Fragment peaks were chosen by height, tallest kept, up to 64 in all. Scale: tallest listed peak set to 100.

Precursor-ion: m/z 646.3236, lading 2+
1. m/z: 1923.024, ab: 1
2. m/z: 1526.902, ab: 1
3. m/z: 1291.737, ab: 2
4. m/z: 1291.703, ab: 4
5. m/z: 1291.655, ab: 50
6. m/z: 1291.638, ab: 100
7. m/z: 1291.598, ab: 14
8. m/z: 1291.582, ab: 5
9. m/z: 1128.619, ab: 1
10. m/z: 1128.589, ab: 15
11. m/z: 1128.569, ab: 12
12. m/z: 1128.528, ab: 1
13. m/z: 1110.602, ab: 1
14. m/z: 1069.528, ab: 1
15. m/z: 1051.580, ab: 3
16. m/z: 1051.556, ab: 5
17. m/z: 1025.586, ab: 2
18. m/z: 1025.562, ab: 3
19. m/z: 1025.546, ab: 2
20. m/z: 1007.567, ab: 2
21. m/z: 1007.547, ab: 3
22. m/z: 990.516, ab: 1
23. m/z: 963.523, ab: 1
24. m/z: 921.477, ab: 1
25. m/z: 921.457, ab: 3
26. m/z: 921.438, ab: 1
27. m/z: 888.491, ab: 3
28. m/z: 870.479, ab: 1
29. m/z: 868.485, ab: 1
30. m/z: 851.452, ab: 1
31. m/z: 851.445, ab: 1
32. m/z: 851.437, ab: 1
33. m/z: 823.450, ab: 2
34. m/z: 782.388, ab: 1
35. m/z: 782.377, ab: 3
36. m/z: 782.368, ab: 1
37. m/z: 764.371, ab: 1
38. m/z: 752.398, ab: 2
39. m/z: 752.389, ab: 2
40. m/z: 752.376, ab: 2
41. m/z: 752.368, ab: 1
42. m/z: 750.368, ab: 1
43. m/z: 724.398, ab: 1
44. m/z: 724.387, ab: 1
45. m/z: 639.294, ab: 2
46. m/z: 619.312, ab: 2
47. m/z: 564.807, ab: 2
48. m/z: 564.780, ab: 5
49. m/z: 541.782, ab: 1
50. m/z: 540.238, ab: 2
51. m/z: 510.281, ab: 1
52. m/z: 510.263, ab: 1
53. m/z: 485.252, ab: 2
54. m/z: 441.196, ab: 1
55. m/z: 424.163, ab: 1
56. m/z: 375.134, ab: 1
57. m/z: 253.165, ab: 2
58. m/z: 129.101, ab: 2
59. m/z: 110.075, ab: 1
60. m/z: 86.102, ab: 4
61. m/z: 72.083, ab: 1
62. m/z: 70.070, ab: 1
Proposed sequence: [Gln->pyro-Glu]-QEIREIVRCY (90%)
Modified residues: cyclisation to pyroglutamate on the N-terminus; Precursor mass error: -5.0 ppm; Explained intensity: 23%; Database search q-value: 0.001; Protein match: Annexin A7 (ANXA7, P20073); Protein positions: 290-299; Protein's organism: Homo sapiens
Peak labels:
441.196 → y3
782.388 → y6
1051.580 → y8
510.263 → b4
752.398 → b6
851.452 → b7
1007.567 → b8
424.163 → y3-NH3
764.371 → y6-H2O
921.457 → y7-NH3
724.398 → a6
1291.655 → prec
72.083 → immonium V

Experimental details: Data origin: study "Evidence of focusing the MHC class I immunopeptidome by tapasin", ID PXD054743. The sample was taken from Homo sapiens. Conditions of this sample: strain: LCL 721.220; material: B-lymphoblast cell line; genotype: HLA-B*44:02 with tapasin; extract: MHC class I immunoaffinity purified peptides, acid eluted; fraction: 3. Enzyme field: none; sample not digested. MS instrument: TripleTOF 5600.